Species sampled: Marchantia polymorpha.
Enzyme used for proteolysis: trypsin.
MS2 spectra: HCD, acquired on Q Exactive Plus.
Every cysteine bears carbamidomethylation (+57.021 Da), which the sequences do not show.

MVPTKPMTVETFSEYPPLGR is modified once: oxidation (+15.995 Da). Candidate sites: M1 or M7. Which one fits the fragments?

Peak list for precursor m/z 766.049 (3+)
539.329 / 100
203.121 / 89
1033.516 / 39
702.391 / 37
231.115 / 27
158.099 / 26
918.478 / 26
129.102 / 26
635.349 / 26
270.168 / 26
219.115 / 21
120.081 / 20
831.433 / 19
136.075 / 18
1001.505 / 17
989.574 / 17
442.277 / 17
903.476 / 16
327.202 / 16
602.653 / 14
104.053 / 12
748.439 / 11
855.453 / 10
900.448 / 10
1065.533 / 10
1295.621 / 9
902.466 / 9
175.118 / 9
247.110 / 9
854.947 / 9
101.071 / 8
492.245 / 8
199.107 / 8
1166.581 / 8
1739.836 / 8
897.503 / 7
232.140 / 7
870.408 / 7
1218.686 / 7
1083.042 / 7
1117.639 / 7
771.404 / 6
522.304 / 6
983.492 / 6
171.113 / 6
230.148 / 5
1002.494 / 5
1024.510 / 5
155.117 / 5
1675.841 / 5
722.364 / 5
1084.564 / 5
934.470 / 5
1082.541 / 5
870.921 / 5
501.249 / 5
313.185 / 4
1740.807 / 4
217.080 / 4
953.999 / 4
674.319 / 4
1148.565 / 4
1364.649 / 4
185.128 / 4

There is a fit between b2 at 231.115, y18++ at 1033.516 and y19++ at 1083.042 and M7, and none between b2 at 231.115, y18++ at 1033.516 and y19++ at 1083.042 and M1. M7 carries the modification: MVPTKPM[+15.9949]TVETFSEYPPLGR.

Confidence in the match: confident, 99%
Labelled peaks:
104.053,immonium M
120.081,immonium F
136.075,immonium Y
171.113,internal LG
175.118,y1
199.107,internal PT
203.121,a2
217.080,internal SE
230.148,internal TK
231.115,b2
232.140,y2
270.168,y5++
327.202,internal PTK
442.277,y4
522.304,y5-NH3
539.329,y5
702.391,y6
722.364,y19+++
831.433,y7
900.448,y8-H2O
902.466,y16-CH4SO++
934.470,y16++
1001.505,b9
1033.516,y18++
1065.533,y9
1083.042,y19++
1148.565,y10-H2O
1166.581,y10
1295.621,y11
1739.836,y15